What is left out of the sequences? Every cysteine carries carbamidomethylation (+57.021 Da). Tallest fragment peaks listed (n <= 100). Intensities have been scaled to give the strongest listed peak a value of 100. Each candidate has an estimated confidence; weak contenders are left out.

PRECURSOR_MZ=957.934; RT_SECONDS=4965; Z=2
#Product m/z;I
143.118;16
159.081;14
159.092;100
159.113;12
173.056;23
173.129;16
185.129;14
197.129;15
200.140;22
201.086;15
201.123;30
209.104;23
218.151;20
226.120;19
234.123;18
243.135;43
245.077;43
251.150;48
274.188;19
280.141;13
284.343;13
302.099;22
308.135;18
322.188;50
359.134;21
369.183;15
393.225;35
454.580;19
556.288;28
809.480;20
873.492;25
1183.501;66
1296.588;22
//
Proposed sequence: IHAAYFSDYDIWGDEL
Reliability: 90%
Mods: none; Bonds covered: 6 of 15; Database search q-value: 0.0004; Protein's organism: Madurella mycetomatis; Order not shown by the fragments: I1-H2, F6-D10, W12-L16
Annotation:
W immonium: 159.092
int. GD: 173.056
int. HA: 209.104
y2-H2O: 243.135
int. DE: 245.077
b2: 251.150
int. HAA: 280.141
int. GDE: 302.099
b3: 322.188
int. WGD: 359.134
b4: 393.225
b5: 556.288
b10: 1183.501
b11: 1296.588

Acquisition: The analysed material came from Madurella mycetomatis. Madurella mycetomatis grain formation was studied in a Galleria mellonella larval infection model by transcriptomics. Sample conditions: strain: MM55; material: mycelia; treatment: iron limitation; time: 7 days; medium: iron-deplete yeast nitrogen base with glucose and glutamine, pH 6.5; extract: SDS lysate, FASP tryptic digest. The sample was digested using trypsin. The instrument in this experiment was Q Exactive; ions were fragmented by HCD.